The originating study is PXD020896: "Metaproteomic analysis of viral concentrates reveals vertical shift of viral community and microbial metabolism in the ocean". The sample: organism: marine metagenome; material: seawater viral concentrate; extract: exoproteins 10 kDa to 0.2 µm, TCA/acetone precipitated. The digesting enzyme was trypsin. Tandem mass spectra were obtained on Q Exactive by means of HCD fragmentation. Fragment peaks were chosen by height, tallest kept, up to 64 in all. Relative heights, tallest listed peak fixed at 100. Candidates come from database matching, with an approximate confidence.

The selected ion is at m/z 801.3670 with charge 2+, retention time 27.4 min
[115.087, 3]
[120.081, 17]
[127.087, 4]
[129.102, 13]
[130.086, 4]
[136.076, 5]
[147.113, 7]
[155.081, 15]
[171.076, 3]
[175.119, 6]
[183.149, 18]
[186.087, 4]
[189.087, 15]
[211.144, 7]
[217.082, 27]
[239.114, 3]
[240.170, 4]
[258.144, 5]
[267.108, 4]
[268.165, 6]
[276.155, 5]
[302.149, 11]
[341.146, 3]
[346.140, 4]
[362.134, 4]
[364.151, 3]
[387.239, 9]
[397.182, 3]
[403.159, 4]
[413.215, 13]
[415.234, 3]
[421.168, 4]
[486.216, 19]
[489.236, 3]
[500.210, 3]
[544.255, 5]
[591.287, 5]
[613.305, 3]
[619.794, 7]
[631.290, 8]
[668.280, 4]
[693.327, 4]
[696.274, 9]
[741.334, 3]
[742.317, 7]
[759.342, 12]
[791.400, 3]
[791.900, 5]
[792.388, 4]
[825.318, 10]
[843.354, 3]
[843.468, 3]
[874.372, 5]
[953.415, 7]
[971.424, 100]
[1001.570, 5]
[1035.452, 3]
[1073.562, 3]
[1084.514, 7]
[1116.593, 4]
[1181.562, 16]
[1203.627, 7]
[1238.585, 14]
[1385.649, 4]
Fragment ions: y1 = 147.113 | y2 = 276.155 | y3 = 413.215 | y4 = 544.255 | y5 = 631.290 | y6 = 759.342 | y7 = 874.372 | y8 = 971.424 | y8^2+ = 486.216 | y9 = 1084.514 | y10 = 1181.562 | y10^2+ = 591.287 | y11 = 1238.585 | y11^2+ = 619.794 | y12 = 1385.649 | y12^2+ = 693.327 | b2 = 217.082 | b3 = 364.151 | b4 = 421.168 | y1-H2O = 129.102 | y1-NH3 = 130.086 | y2-H2O = 258.144 | y6-H2O = 741.334 | y6-NH3 = 742.317 | y8-H2O = 953.415 | b3-H2O = 346.140 | b4-H2O = 403.159 | b5-H2O = 500.210 | b6-H2O = 613.305 | a2 = 189.087 | internal GP-CO = 127.087 | internal GP = 155.081 | internal PL-CO = 183.149 | internal PL = 211.144 | internal HE-CO = 239.114 | internal HE = 267.108 | internal GPL = 268.165 | internal FGP = 302.149 | internal PDQ = 341.146 | internal FGPL = 415.234 | internal PDQSMH = 696.274 | imm. F = 120.081
Best hit: SEFGPLPDQSMHEK - firm, 99%
Theoretical neutral mass: 1600.7192 Da
Share of listed intensity explained: 81%
Cleavages seen: 12 of 13
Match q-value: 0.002
Residues whose order the peaks leave open: S1-E2